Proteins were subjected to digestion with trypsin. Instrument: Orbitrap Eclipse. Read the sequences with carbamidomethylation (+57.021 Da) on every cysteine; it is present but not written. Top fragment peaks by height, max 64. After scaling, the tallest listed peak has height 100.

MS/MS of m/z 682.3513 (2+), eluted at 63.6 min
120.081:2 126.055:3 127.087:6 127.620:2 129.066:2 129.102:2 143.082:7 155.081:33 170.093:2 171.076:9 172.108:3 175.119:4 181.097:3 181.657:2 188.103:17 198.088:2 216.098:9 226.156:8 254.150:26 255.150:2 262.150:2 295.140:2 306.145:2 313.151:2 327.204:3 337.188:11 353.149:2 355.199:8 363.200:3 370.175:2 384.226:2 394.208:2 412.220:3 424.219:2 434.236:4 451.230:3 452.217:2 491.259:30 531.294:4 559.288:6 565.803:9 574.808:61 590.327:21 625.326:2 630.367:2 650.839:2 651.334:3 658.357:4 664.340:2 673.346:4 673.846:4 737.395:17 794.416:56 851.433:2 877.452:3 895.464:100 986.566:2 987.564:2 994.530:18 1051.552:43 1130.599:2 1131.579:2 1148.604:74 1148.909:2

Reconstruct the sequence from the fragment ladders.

Precursor (2+) at m/z 682.3513: neutral mass 1362.688 Da.

Beginning at water plus a proton (19.018), read the y ions from the C-terminus:
y1 175.119: +156.101 = R
y2 262.150: +87.031 = S
y3 363.200: +101.050 = T
y4 434.236: +71.036 = A
y5 491.259: +57.023 = G
y6 590.327: +99.068 = V
y7 737.395: +147.068 = F
y8 794.416: +57.021 = G
y9 895.464: +101.048 = T
y10 994.530: +99.066 = V
y11 1051.552: +57.022 = G
y12 1148.604: +97.052 = P
From the final y ion to the full peptide (MH+): 215.09 = a gap that could be N + T, or Q + S

b series read N-terminus first; origin at a proton (1.007):
b2 216.098: +215.091 = a gap that could be N + T, or Q + S
b3 313.151: +97.053 = P
b4 370.175: +57.024 = G

These singly charged ions give only part of the sequence: (215.091 Da)PGVTGFVGATSR.

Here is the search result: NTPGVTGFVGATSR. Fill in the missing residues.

The gap of 215.091 is NT, calculated 215.091.
Total: 1362.689 Da calculated, 1362.688 Da from the precursor.

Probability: 99%
Assignments:
- y_1, 175.119
- y_2, 262.150
- y_3, 363.200
- y_4, 434.236
- y_5, 491.259
- y_6, 590.327
- y_7, 737.395
- y_8, 794.416
- y_9, 895.464
- y_10, 994.530
- y_11, 1051.552
- y_12, 1148.604
- y_12++, 574.808
- y_13++, 625.326
- b_2, 216.098
- b_3, 313.151
- b_4, 370.175
- y_9-H2O, 877.452
- y_12-H2O, 1130.599
- y_12-NH3, 1131.579
- y_12-H2O++, 565.803
- b_2-H2O, 198.088
- b_3-H2O, 295.140
- b_4-NH3, 353.149
- b_5-H2O, 451.230
- b_5-NH3, 452.217
- a_2, 188.103
- p-H2O++, 673.346
- p-NH3++, 673.846
- int PG-CO, 127.087
- int GA, 129.066
- int PG, 155.081
- int PGV, 254.150
- int TGF, 306.145
- int TPGV, 355.199
- int PGVTG, 412.220
- int PGVTGF, 559.288
- imm F, 120.081